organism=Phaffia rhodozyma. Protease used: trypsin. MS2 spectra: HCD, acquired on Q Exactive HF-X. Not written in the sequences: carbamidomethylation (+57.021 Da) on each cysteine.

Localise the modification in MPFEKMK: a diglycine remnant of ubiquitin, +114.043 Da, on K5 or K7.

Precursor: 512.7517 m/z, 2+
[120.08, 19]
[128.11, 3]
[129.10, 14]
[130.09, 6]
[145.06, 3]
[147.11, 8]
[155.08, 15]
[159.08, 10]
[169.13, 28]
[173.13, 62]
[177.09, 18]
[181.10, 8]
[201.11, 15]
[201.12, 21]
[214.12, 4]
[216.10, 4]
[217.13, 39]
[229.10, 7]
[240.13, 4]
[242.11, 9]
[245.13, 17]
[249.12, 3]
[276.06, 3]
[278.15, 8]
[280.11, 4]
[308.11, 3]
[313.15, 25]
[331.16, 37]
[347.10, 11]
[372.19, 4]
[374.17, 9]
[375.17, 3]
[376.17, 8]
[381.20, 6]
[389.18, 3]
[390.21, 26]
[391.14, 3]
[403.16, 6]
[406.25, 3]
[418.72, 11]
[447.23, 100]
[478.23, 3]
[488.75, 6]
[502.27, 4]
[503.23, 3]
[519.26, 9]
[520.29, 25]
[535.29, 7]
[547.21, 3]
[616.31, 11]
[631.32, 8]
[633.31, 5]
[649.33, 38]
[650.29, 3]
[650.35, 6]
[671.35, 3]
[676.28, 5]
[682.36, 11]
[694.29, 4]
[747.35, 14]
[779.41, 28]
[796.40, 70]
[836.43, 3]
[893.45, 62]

The signal assigned to y1 at 147.11, y2 at 278.15 and b5 at 747.35 is compatible with K5 and not with K7. The site of modification is K5; the peptide is MPFEK[GG]MK.

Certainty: 0.99
What each peak is:
147.11 → y1
278.15 → y2
520.29 → y3
649.33 → y4
796.40 → y5
893.45 → y6
447.23 → y6 2+
229.10 → b2
376.17 → b3
747.35 → b5
129.10 → y1-H2O
130.09 → y1-NH3
631.32 → y4-H2O
201.11 → a2
217.13 → internal PF-CO
245.13 → internal PF
372.19 → internal EK[GG]
374.17 → internal PFE
503.23 → internal EK[GG]M
519.26 → internal FEK[GG]
616.31 → internal PFEK[GG]
650.29 → internal FEK[GG]M
120.08 → Imm-F